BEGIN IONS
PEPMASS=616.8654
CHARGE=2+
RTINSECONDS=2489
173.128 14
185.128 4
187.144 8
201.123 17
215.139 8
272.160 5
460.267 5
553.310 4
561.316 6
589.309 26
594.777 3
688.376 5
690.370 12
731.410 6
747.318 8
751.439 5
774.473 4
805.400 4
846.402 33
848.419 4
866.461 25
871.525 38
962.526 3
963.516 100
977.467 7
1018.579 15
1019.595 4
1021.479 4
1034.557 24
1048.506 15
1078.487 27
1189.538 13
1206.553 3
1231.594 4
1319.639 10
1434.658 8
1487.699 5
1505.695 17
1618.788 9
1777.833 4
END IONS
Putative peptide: TLFPSVEIAKK 90%
Modified residues: none
Chemical formula: C58H97N13O16
Theoretical neutral mass: 1231.7176 Da
Cleavages seen: 3 of 10
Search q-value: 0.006
From protein: Large ribosomal subunit protein uL23m (MRP20, A0A1D8PCJ1)
Organism: Candida albicans
Measured neutral mass: 1231.716 Da
Fragment ions:
a2+ 187.144
b2+ 215.139
y7+ 774.473
y8+ 871.525
y9+ 1018.579

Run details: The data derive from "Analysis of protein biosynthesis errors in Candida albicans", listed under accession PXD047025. Organism of origin: Candida albicans. Experimental condition: strain: T0; genotype: wild type; material: cells; medium: YPD; time: exponential phase (OD 1.0-1.5). Proteins were cut into peptides with trypsin. Tandem mass spectra were obtained on Q Exactive.